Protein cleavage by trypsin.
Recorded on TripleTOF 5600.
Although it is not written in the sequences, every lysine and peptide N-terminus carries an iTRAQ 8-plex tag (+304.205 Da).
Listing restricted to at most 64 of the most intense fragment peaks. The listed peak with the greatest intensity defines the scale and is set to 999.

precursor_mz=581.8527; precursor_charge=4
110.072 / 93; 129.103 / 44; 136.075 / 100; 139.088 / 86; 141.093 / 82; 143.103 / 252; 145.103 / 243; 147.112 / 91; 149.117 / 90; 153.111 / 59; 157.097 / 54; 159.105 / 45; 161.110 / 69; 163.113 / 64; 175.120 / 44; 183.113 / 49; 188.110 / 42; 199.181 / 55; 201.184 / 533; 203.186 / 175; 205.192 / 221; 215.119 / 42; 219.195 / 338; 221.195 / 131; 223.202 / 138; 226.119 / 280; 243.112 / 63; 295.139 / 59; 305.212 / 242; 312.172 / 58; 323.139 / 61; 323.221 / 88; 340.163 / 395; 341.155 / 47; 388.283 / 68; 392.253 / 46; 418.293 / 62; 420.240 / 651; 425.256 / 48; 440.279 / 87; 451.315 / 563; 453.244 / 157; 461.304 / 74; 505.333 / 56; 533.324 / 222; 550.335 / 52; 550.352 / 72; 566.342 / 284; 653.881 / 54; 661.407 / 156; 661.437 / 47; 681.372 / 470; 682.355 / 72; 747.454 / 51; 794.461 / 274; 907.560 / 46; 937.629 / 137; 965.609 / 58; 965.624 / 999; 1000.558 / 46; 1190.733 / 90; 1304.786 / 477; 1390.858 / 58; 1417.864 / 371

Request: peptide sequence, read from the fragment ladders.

Precursor record: m/z 581.8527 | charge 4+ | neutral mass 2323.382 Da.

We read the y series from the C-terminus, starting from water plus a proton (19.018):
y1 451.315: +432.297 = K(+304.21)
y2 566.342: +115.027 = D
y3 681.372: +115.030 = D
y4 794.461: +113.089 = L/I
Subtracting the last y ion from MH+: 1529.93 = an open gap

b ions in order from the N-terminus, measured from a proton (1.007):
b1 420.240: +419.233 = D with the terminal +304.21
b2 533.324: +113.084 = L/I
b3 965.624: +432.300 = K(+304.21)
b5 1190.733: +225.109 = a gap (could be P + Q, in either order)
b6 1304.786: +114.053 = N
b7 1417.864: +113.078 = L/I

Across the two ladders, b 1417.864 to the complement of y 794.461: 113.07 = L/I

So far the sequence reads DLK(225.109 Da)NLLLDDK, with masses in place of the unread parts. L stands for leucine or isoleucine, which have the same mass.

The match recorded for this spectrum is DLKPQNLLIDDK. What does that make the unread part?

225.109 Da is PQ, whose residues add up to 225.111.
The peptide's calculated mass is 2323.388 Da.

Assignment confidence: 0.99
Annotation: 226.12 [int(PQ)], 305.21 [tag ion], 340.16 [int(PQN)], 420.24 [b1], 451.32 [y1], 453.24 [int(PQNL)], 505.33 [a2], 533.32 [b2], 566.34 [y2], 681.37 [y3], 794.46 [y4], 937.63 [a3], 965.62 [b3], 1190.73 [b5], 1304.79 [b6], 1417.86 [b7]